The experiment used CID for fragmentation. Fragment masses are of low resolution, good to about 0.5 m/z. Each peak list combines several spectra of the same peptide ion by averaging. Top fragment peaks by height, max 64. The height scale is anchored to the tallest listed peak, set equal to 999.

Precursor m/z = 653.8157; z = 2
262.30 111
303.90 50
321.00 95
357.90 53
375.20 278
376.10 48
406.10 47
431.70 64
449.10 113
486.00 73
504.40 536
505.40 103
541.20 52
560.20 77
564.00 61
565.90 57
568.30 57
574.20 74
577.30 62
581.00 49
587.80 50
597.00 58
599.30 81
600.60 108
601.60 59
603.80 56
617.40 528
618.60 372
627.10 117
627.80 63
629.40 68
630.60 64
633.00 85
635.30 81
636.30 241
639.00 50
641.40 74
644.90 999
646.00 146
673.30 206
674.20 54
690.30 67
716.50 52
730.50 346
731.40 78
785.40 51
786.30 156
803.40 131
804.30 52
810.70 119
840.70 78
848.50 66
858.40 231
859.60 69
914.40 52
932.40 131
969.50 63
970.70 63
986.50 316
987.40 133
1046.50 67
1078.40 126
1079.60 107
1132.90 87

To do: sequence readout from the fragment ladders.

The neutral mass is 1305.617 Da for the 2+ precursor at m/z 653.8157.

Reading the y ions from the C-terminus, with water plus a proton (19.018) as the start:
y2 262.30: +243.28 = a gap, perhaps D + K/Q, or E + N, or G + W, or R + S
y3 375.20: +112.90 = L/I
y4 504.40: +129.20 = E
y5 617.40: +113.00 = L/I
y6 730.50: +113.10 = L/I
y7 858.40: +127.90 = K/Q
y8 986.50: +128.10 = K/Q
Remaining mass between the last y ion and MH+: 320.12 = an unassigned stretch

b fragments, read from the N-terminus, starting with one proton (1.007):
b(n) 321.00: +319.99 = an unassigned stretch
b(n) 449.10: +128.10 = K/Q
b(n) 577.30: +128.20 = K/Q
b(n) 690.30: +113.00 = L/I
b(n) 803.40: +113.10 = L/I
b(n) 932.40: +129.00 = E
Going from the last b ion to the whole peptide (MH+ minus water): 356.21 = an unassigned stretch

The steps fix (319.99 Da)(K/Q)(K/Q)LLEL(243.28 Da), where a mass stands for residues that they leave open. Mass does not tell L from I, so L stands for either.

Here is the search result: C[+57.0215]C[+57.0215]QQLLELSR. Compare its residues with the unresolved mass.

C[+57.0215]C[+57.0215] weighs 320.061, for the gap of 319.99.
SR weighs 243.133, for the gap of 243.28.
Total: 1305.617 Da calculated, 1305.617 Da from the precursor.

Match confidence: 0.99
Marked peaks: 262.30 (y2+), 321.00 (b2+), 375.20 (y3+), 376.10 (y3+ iso1), 449.10 (b3+), 504.40 (y4+), 505.40 (y4+ iso1), 560.20 (b4-NH3+), 577.30 (b4+), 599.30 (y5-H2O+), 617.40 (y5+), 644.90 (p-H2O++), 673.30 (b5-NH3+), 674.20 (b5-NH3+ iso1), 690.30 (b5+), 730.50 (y6+), 731.40 (y6+ iso1), 785.40 (b6-H2O+), 786.30 (b6-NH3+), 803.40 (b6+), 804.30 (b6+ iso1), 858.40 (y7+), 859.60 (y7+ iso1), 914.40 (b7-H2O+), 932.40 (b7+), 969.50 (y8-NH3+), 986.50 (y8+), 987.40 (y8+ iso1)